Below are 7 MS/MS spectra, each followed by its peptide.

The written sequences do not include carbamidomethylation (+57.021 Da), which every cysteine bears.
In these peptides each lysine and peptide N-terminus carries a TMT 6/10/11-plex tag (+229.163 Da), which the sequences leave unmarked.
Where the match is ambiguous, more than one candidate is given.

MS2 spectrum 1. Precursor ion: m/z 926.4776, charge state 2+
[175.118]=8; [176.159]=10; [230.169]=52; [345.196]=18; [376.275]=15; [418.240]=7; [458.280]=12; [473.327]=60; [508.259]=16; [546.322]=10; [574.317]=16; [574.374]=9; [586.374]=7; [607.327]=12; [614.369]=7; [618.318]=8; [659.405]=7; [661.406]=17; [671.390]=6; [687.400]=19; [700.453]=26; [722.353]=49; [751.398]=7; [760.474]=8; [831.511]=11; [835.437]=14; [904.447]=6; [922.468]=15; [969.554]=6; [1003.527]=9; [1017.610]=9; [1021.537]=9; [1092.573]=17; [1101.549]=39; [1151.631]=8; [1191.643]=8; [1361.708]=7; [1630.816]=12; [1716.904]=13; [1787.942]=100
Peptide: M[Oxidation]NFIPSAVEAEVGSR - good, 90%
Annotation:
[175.118]=8 y1; [176.159]=10 unassigned; [230.169]=52 intact tag; [345.196]=18 unassigned; [376.275]=15 unassigned; [418.240]=7 y4; [458.280]=12 unassigned; [473.327]=60 unassigned; [508.259]=16 unassigned; [546.322]=10 unassigned; [574.317]=16 b3-CH4SO; [574.374]=9 unassigned; [586.374]=7 unassigned; [607.327]=12 unassigned; [614.369]=7 unassigned; [618.318]=8 y6; [659.405]=7 unassigned; [661.406]=17 unassigned; [671.390]=6 unassigned; [687.400]=19 b4-CH4SO; [700.453]=26 unassigned; [722.353]=49 unassigned; [751.398]=7 b4; [760.474]=8 unassigned; [831.511]=11 unassigned; [835.437]=14 unassigned; [904.447]=6 unassigned; [922.468]=15 unassigned; [969.554]=6 unassigned; [1003.527]=9 unassigned; [1017.610]=9 unassigned; [1021.537]=9 unassigned; [1092.573]=17 unassigned; [1101.549]=39 y11; [1151.631]=8 unassigned; [1191.643]=8 unassigned; [1361.708]=7 y13; [1630.816]=12 unassigned; [1716.904]=13 unassigned; [1787.942]=100 unassigned

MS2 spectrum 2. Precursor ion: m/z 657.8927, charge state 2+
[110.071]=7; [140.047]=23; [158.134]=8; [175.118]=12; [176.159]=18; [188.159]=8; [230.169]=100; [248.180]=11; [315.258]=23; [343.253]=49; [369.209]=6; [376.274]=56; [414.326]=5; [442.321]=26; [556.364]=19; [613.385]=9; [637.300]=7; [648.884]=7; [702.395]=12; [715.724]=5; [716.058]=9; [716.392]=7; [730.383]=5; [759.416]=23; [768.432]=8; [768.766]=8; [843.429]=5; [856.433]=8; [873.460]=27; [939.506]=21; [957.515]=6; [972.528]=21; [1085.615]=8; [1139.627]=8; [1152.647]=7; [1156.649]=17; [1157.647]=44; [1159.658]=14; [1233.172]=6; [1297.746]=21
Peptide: LVNGPNDK - firm, 99%
Annotation:
[110.071]=7 unassigned; [140.047]=23 unassigned; [158.134]=8 unassigned; [175.118]=12 unassigned; [176.159]=18 unassigned; [188.159]=8 unassigned; [230.169]=100 intact tag; [248.180]=11 unassigned; [315.258]=23 a1; [343.253]=49 b1; [369.209]=6 unassigned; [376.274]=56 y1; [414.326]=5 a2; [442.321]=26 b2; [556.364]=19 b3; [613.385]=9 b4; [637.300]=7 unassigned; [648.884]=7 precursor-H2O^2; [702.395]=12 y4; [715.724]=5 unassigned; [716.058]=9 unassigned; [716.392]=7 unassigned; [730.383]=5 unassigned; [759.416]=23 y5; [768.432]=8 unassigned; [768.766]=8 unassigned; [843.429]=5 unassigned; [856.433]=8 y6-NH3; [873.460]=27 y6; [939.506]=21 b7; [957.515]=6 unassigned; [972.528]=21 y7; [1085.615]=8 unassigned; [1139.627]=8 unassigned; [1152.647]=7 unassigned; [1156.649]=17 unassigned; [1157.647]=44 unassigned; [1159.658]=14 unassigned; [1233.172]=6 unassigned; [1297.746]=21 unassigned

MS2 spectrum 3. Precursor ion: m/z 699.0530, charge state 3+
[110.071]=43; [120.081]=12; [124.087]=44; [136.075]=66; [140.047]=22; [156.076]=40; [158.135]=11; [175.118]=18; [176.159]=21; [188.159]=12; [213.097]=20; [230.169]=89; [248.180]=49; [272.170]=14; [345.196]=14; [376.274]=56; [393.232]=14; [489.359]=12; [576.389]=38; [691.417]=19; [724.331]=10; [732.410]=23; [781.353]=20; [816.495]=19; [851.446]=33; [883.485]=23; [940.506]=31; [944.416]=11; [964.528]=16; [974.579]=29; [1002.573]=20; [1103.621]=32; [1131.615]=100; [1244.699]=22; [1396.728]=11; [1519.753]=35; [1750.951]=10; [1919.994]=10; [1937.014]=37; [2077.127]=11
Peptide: DKNWEICDSIK - firm, 99%
Annotation:
[110.071]=43 unassigned; [120.081]=12 unassigned; [124.087]=44 unassigned; [136.075]=66 unassigned; [140.047]=22 unassigned; [156.076]=40 unassigned; [158.135]=11 unassigned; [175.118]=18 unassigned; [176.159]=21 unassigned; [188.159]=12 unassigned; [213.097]=20 unassigned; [230.169]=89 intact tag; [248.180]=49 unassigned; [272.170]=14 unassigned; [345.196]=14 b1; [376.274]=56 y1; [393.232]=14 unassigned; [489.359]=12 y2; [576.389]=38 y3; [691.417]=19 y4; [724.331]=10 unassigned; [732.410]=23 unassigned; [781.353]=20 unassigned; [816.495]=19 b3; [851.446]=33 y5; [883.485]=23 unassigned; [940.506]=31 unassigned; [944.416]=11 unassigned; [964.528]=16 y6; [974.579]=29 a4; [1002.573]=20 b4; [1103.621]=32 a5; [1131.615]=100 b5; [1244.699]=22 b6; [1396.728]=11 unassigned; [1519.753]=35 b8; [1750.951]=10 y10; [1919.994]=10 unassigned; [1937.014]=37 unassigned; [2077.127]=11 unassigned

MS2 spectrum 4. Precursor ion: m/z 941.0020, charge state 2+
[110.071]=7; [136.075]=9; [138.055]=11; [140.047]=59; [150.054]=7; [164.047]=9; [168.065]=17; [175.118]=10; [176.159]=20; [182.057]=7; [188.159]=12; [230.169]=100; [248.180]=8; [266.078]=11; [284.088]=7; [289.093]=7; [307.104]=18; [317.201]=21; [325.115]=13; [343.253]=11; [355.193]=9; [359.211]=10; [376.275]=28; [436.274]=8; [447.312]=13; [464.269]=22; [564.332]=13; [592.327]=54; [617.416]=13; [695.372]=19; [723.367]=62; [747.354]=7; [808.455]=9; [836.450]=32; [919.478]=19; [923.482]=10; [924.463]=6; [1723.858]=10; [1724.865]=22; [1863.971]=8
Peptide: EGTSAGCWSVGLAK - good, 90%
Annotation:
[110.071]=7 unassigned; [136.075]=9 unassigned; [138.055]=11 unassigned; [140.047]=59 unassigned; [150.054]=7 unassigned; [164.047]=9 unassigned; [168.065]=17 unassigned; [175.118]=10 unassigned; [176.159]=20 unassigned; [182.057]=7 unassigned; [188.159]=12 unassigned; [230.169]=100 intact tag; [248.180]=8 unassigned; [266.078]=11 unassigned; [284.088]=7 unassigned; [289.093]=7 unassigned; [307.104]=18 unassigned; [317.201]=21 unassigned; [325.115]=13 unassigned; [343.253]=11 unassigned; [355.193]=9 unassigned; [359.211]=10 b1; [376.275]=28 y1; [436.274]=8 unassigned; [447.312]=13 y2; [464.269]=22 unassigned; [564.332]=13 unassigned; [592.327]=54 unassigned; [617.416]=13 y4; [695.372]=19 unassigned; [723.367]=62 unassigned; [747.354]=7 unassigned; [808.455]=9 unassigned; [836.450]=32 unassigned; [919.478]=19 unassigned; [923.482]=10 unassigned; [924.463]=6 unassigned; [1723.858]=10 unassigned; [1724.865]=22 unassigned; [1863.971]=8 unassigned

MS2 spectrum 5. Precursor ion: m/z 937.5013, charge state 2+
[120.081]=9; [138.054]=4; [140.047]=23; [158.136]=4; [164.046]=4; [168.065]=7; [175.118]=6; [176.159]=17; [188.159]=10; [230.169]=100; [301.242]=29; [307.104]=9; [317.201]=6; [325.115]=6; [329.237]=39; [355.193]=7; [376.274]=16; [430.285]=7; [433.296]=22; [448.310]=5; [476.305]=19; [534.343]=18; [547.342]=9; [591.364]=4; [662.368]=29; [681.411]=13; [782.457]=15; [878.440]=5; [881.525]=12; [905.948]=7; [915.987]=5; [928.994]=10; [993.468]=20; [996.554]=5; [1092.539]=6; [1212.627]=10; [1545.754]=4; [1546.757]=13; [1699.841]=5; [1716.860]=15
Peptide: VFADSEDVTFTGK - firm, 99%
Annotation:
[120.081]=9 immonium F; [138.054]=4 unassigned; [140.047]=23 unassigned; [158.136]=4 unassigned; [164.046]=4 unassigned; [168.065]=7 unassigned; [175.118]=6 unassigned; [176.159]=17 unassigned; [188.159]=10 unassigned; [230.169]=100 intact tag; [301.242]=29 a1; [307.104]=9 unassigned; [317.201]=6 unassigned; [325.115]=6 unassigned; [329.237]=39 b1; [355.193]=7 unassigned; [376.274]=16 y1; [430.285]=7 unassigned; [433.296]=22 y2; [448.310]=5 a2; [476.305]=19 b2; [534.343]=18 y3; [547.342]=9 b3; [591.364]=4 unassigned; [662.368]=29 b4; [681.411]=13 y4; [782.457]=15 y5; [878.440]=5 b6; [881.525]=12 y6; [905.948]=7 unassigned; [915.987]=5 unassigned; [928.994]=10 unassigned; [993.468]=20 b7; [996.554]=5 y7; [1092.539]=6 b8; [1212.627]=10 y9; [1545.754]=4 y12; [1546.757]=13 unassigned; [1699.841]=5 unassigned; [1716.860]=15 unassigned

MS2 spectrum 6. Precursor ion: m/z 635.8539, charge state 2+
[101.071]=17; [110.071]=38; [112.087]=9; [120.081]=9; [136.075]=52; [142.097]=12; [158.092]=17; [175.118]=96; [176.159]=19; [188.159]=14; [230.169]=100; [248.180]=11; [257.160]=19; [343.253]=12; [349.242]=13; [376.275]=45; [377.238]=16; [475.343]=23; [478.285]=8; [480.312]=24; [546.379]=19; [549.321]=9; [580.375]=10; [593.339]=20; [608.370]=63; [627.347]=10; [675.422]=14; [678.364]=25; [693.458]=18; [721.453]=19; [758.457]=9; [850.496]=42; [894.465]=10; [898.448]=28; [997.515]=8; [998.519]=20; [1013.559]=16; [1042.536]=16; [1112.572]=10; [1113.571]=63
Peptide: FTAEYGVVR - firm, 99%
Annotation:
[101.071]=17 unassigned; [110.071]=38 unassigned; [112.087]=9 immonium R-NH3; [120.081]=9 immonium F; [136.075]=52 immonium Y; [142.097]=12 unassigned; [158.092]=17 y1-NH3; [175.118]=96 y1; [176.159]=19 unassigned; [188.159]=14 unassigned; [230.169]=100 intact tag; [248.180]=11 unassigned; [257.160]=19 y2-NH3; [343.253]=12 unassigned; [349.242]=13 a1; [376.275]=45 unassigned; [377.238]=16 b1; [475.343]=23 unassigned; [478.285]=8 b2; [480.312]=24 unassigned; [546.379]=19 unassigned; [549.321]=9 b3; [580.375]=10 unassigned; [593.339]=20 y5; [608.370]=63 unassigned; [627.347]=10 unassigned; [675.422]=14 unassigned; [678.364]=25 b4; [693.458]=18 unassigned; [721.453]=19 unassigned; [758.457]=9 unassigned; [850.496]=42 unassigned; [894.465]=10 y8; [898.448]=28 b6; [997.515]=8 b7; [998.519]=20 unassigned; [1013.559]=16 unassigned; [1042.536]=16 unassigned; [1112.572]=10 unassigned; [1113.571]=63 unassigned

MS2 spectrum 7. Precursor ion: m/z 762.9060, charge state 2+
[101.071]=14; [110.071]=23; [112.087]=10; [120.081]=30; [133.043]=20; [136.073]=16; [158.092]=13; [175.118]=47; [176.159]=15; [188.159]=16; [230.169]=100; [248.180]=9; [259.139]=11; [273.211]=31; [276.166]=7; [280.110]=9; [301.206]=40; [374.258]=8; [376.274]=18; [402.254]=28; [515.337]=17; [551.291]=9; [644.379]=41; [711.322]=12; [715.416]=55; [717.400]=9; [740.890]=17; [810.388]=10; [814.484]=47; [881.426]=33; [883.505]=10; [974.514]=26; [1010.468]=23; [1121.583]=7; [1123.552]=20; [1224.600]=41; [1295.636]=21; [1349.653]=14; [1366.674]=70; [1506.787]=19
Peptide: ATLEAVCFQTR - firm, 99%
Annotation:
[101.071]=14 immonium Q; [110.071]=23 unassigned; [112.087]=10 immonium R-NH3; [120.081]=30 immonium F; [133.043]=20 immonium C(cam); [136.073]=16 unassigned; [158.092]=13 y1-NH3; [175.118]=47 y1; [176.159]=15 unassigned; [188.159]=16 unassigned; [230.169]=100 intact tag; [248.180]=9 unassigned; [259.139]=11 y2-NH3; [273.211]=31 a1; [276.166]=7 y2; [280.110]=9 unassigned; [301.206]=40 b1; [374.258]=8 a2; [376.274]=18 unassigned; [402.254]=28 b2; [515.337]=17 b3; [551.291]=9 y4; [644.379]=41 b4; [711.322]=12 y5; [715.416]=55 b5; [717.400]=9 unassigned; [740.890]=17 unassigned; [810.388]=10 y6; [814.484]=47 b6; [881.426]=33 y7; [883.505]=10 unassigned; [974.514]=26 b7; [1010.468]=23 y8; [1121.583]=7 b8; [1123.552]=20 y9; [1224.600]=41 y10; [1295.636]=21 unassigned; [1349.653]=14 unassigned; [1366.674]=70 unassigned; [1506.787]=19 unassigned

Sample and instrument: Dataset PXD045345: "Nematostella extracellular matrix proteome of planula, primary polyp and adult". Species of origin: Nematostella vectensis. The enzyme used for digestion was trypsin. The instrument in this experiment was Q Exactive.